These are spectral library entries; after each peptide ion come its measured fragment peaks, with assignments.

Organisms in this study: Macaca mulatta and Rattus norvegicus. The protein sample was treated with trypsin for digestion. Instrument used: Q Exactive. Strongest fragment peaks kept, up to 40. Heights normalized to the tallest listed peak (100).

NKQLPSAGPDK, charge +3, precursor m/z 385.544
84.045	19	imm Q-NH3
84.081	70	imm K-NH3
86.097	100	imm L/I
102.055	15	?
105.037	15	?
110.071	19	?
120.081	16	?
127.086	15	?
129.102	75	y1-H2O
130.086	30	y1-NH3
136.075	70	?
137.008	35	?
143.117	12	?
147.112	49	y1
155.081	12	?
157.084	15	?
159.076	13	?
171.113	13	?
175.119	59	?
197.128	13	?
214.089	38	?
243.147	14	b2
251.087	17	?
315.177	18	?
359.192	22	y3
371.202	26	b3
416.212	34	y4
420.207	41	?
467.258	12	b4-NH3
481.251	18	?
484.286	21	b4
487.249	22	y5
499.266	12	?
542.303	18	?
570.298	24	?
574.281	32	y6
583.270	15	?
584.274	25	?
657.365	22	?
671.331	13	y7
Certainty: secure

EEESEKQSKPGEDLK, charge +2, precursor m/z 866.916
129.102	22	y1-H2O
147.112	9	y1
231.098	7	a2
240.134	8	?
241.081	21	b2-H2O
259.092	18	b2
260.196	35	y2
310.174	9	?
312.048	28	?
330.058	8	?
375.222	8	y3
383.194	7	?
388.133	5	b3
394.003	43	?
399.149	6	internal PGED
421.207	6	?
439.214	6	?
490.028	5	?
554.220	16	?
653.288	22	?
658.339	69	y6
667.962	6	?
673.347	7	y12 2+
705.046	25	?
737.325	6	b13 2+
802.335	7	?
842.345	9	b7-H2O
848.384	8	?
849.399	28	?
857.909	41	prec-H2O 2+
860.357	7	b7
873.463	20	y8
911.515	6	?
912.478	100	?
917.506	17	?
984.502	6	y9-NH3
1001.529	6	y9
1075.498	7	?
1129.632	9	?
1473.628	8	b13
Certainty: secure

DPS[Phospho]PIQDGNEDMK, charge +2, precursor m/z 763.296
110.071	9	?
129.102	40	y1-H2O
130.085	6	y1-NH3
131.118	7	?
136.062	17	?
147.113	11	y1
173.128	6	?
175.118	10	?
226.118	9	?
231.097	6	?
242.149	14	?
244.091	6	?
244.128	6	?
244.165	6	?
278.153	11	y2
280.164	21	?
282.108	6	b3-H3PO4
337.124	7	?
431.235	13	?
455.259	9	?
543.276	6	?
608.261	11	y11-H3PO4 2+
614.314	8	?
643.316	9	?
671.327	8	?
693.286	7	y6
714.838	6	?
723.347	9	?
740.366	100	?
756.421	10	?
784.419	14	?
808.306	7	y7
910.474	16	?
919.342	10	y8-NH3
936.370	13	y8
1039.512	15	?
1067.494	8	?
1146.495	9	y10
1282.622	6	?
1283.649	11	?
Certainty: secure